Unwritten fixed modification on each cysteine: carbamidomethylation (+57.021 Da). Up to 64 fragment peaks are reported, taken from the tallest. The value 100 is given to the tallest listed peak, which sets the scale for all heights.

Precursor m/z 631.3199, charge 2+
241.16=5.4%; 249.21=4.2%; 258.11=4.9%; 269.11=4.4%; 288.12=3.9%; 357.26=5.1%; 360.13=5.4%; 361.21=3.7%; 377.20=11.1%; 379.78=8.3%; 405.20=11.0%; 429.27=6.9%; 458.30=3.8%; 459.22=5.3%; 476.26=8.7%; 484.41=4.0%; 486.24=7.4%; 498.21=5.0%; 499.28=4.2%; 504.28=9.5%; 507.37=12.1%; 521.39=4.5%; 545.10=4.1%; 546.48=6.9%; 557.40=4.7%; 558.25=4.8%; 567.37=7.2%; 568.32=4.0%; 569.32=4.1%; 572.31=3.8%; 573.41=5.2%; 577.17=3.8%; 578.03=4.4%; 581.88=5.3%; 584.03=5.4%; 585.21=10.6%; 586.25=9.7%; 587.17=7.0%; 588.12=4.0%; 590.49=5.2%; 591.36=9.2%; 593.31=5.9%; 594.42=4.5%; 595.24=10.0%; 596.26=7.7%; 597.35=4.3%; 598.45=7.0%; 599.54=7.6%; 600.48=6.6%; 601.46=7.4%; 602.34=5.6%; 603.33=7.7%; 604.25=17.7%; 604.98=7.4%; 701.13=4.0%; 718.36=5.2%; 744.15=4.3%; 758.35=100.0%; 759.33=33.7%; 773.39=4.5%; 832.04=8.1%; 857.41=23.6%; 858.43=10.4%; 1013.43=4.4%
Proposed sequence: FTGVVPYHEGR, probability 99%
Theoretical neutral mass: 1260.6251 Da | Explained intensity: 48% | Backbone bonds with an ion: 6 of 10 | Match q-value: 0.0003 | Protein match: pyridoxal kinase (TCDM_01468, V5BPL8) | Measured neutral mass: 1260.625 Da
Fragment matches: 361.21: y(3) +EGR, 498.21: y(4) +H, 758.35: y(6) +PY, 379.78: y(6)^2, 857.41: y(7) +V, 507.37: y(9)^2 +GV, 249.21: b(2) +FT, 405.20: b(4) +GV, 504.28: b(5) +V, 601.46: b(6) +P, 288.12: b(3)-H2O, 486.24: b(5)-H2O, 377.20: a(4), 476.26: a(5), 759.33: y(6) iso1, 858.43: y(7) iso1

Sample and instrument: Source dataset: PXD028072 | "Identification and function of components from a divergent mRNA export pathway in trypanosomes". Taxonomy: Trypanosoma cruzi Dm28c. Sample details: strain: Dm28c; genotype: wild type. Digestion of the proteins employed trypsin. What were the spectra measured on? LTQ Orbitrap XL ETD. Low-resolution MS/MS; allow 0.5 m/z on fragment masses.